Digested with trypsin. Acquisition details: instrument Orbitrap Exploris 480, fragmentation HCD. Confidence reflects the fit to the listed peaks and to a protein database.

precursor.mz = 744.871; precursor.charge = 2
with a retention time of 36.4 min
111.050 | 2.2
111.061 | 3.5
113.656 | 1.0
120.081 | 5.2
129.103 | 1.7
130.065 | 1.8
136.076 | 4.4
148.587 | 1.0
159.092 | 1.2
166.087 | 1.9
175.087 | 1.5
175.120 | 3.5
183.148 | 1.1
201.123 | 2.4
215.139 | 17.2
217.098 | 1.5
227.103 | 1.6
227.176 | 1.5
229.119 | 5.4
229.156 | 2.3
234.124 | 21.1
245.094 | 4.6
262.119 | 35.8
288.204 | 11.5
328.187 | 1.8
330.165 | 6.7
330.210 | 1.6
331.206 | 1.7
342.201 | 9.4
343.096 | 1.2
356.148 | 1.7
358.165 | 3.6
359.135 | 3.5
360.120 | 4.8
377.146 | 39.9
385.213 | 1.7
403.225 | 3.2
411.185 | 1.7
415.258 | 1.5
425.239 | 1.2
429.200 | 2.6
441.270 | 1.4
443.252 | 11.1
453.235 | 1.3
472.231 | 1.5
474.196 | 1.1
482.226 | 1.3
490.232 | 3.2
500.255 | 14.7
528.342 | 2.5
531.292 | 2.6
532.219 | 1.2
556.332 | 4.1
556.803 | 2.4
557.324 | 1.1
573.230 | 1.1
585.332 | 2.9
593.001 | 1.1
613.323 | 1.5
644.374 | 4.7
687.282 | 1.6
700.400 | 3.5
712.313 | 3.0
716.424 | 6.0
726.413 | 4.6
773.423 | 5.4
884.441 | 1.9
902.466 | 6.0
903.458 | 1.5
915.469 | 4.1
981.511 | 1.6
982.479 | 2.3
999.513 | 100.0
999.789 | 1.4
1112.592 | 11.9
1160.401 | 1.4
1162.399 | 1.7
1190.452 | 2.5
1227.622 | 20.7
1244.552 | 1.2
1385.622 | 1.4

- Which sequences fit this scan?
  NFDLPEELQDIR - 99%

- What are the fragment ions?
  * 120.081 = imm. F
* 175.120 = y1
* 201.123 = internal-DL-CO
* 227.103 = internal-PE
* 229.119 = internal-DL
* 234.124 = a2
* 245.094 = b2-NH3
* 262.119 = b2
* 288.204 = y2
* 356.148 = internal-PEE
* 359.135 = b3-H2O
* 360.120 = b3-NH3
* 377.146 = b3
* 403.225 = y3
* 490.232 = b4
* 500.255 = y8²⁺
* 531.292 = y4
* 556.803 = y9²⁺
* 644.374 = y5
* 712.313 = internal-PEELQD
* 773.423 = y6
* 884.441 = y7-H2O
* 902.466 = y7
* 981.511 = y8-H2O
* 982.479 = y8-NH3
* 999.513 = y8
* 1112.592 = y9
* 1227.622 = y10

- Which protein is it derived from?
  Glutaryl-CoA dehydrogenase (Non-decarboxylating) (SAMN02745219_00003, A0A1M6A4N6, Desulfofundulus thermosubterraneus), residues 2 to 13.

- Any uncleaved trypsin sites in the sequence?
  No missed sites.